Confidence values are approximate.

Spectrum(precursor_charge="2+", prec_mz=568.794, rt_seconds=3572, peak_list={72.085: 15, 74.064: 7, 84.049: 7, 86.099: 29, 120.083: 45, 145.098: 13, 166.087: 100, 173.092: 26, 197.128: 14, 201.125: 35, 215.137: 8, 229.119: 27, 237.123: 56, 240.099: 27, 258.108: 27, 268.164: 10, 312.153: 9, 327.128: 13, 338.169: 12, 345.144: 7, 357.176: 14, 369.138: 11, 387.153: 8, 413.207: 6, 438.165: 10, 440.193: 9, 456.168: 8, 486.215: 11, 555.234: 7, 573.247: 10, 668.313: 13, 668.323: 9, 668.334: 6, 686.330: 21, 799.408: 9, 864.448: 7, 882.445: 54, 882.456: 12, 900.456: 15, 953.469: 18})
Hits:
* VEQESLLTAF - 99%
Modified residues: none | Elemental formula: C51H81N11O18 | Bonds covered: 8 of 9 | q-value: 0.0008 | Protein match: Ataxin-10 (ATXN10, Q9UBB4) | Position in protein: 123-132 | Organism: Homo sapiens | Neutral mass: 1135.573 Da
Fragment assignments: [(86.099, "immonium L/I"), (120.083, "immonium F"), (145.098, "internal TA-CO"), (166.087, "y1"), (173.092, "internal TA"), (197.128, "internal LT-H2O"), (201.125, "a2"), (215.137, "internal LT"), (229.119, "b2"), (237.123, "y2"), (258.108, "internal EQ"), (338.169, "y3"), (357.176, "b3"), (486.215, "b4"), (555.234, "b5-H2O"), (573.247, "b5"), (668.323, "b6-H2O"), (686.330, "b6"), (799.408, "b7"), (882.456, "b8-H2O"), (900.456, "b8"), (953.469, "b9-H2O")]

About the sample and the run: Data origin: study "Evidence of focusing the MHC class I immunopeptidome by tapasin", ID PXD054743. organism=Homo sapiens. The sample: strain: LCL 721.220; material: B-lymphoblast cell line; genotype: HLA-B*44:02 with tapasin; extract: MHC class I immunoaffinity purified peptides, acid eluted; fraction: 8. Measurement was carried out with no protease digestion. Data were collected on TripleTOF 5600.